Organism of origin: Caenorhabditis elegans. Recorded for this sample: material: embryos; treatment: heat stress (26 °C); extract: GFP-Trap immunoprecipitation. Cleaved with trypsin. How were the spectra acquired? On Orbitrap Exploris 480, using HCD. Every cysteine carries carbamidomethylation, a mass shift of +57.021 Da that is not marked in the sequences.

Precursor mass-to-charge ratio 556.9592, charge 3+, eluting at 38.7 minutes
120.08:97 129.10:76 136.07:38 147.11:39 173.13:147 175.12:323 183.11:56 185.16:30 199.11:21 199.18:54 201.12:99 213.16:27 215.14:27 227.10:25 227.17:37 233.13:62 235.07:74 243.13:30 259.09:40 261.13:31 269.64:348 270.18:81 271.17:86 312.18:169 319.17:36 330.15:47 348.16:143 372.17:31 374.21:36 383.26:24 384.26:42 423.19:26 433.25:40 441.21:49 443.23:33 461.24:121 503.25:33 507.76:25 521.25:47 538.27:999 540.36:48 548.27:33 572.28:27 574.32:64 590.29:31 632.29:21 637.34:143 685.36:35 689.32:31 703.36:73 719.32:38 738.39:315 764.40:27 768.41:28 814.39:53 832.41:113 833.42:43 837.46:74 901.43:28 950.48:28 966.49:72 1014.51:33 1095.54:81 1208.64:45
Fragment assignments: {"y1": 175.12, "y2": 312.18, "y3": 441.21, "y4": 538.27, "y4(2+)": 269.64, "y5": 637.34, "y5(2+)": 319.17, "y6": 738.39, "y7": 837.46, "y8": 966.49, "y9": 1095.54, "y9(2+)": 548.27, "b2": 201.12, "b3": 348.16, "b4": 461.24, "b5": 574.32, "b6": 703.36, "b7": 832.41, "y4-17": 521.25, "y4-17(2+)": 261.13, "b2-18": 183.11, "b3-18": 330.15, "b4-18": 443.23, "b6-18": 685.36, "b7-64": 768.41, "b7-18": 814.39, "b9-18": 1014.51, "a2": 173.13, "a4": 433.25, "int. PE-28": 199.11, "int. II-28": 199.18, "int. IE-28": 215.14, "int. PE": 227.10, "int. II": 227.17, "int. SM[Oxidation]": 235.07, "int. IE": 243.13, "int. EE": 259.09, "int. IEE": 372.17, "int. M[Oxidation]II": 374.21}
Top candidate: LSM[Oxidation]IIEEVTVPEHR
Certainty: 0.99
Calculated monoisotopic mass: 1667.8553 Da
Precursor error: +0.3 ppm
Cleavages seen: 12 of 13
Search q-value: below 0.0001
Protein match: Condensin complex subunit capg-1 (capg-1, G5EFJ4)
Location: 140-153
Species: Caenorhabditis elegans
Residues the ladder does not order: L1-S2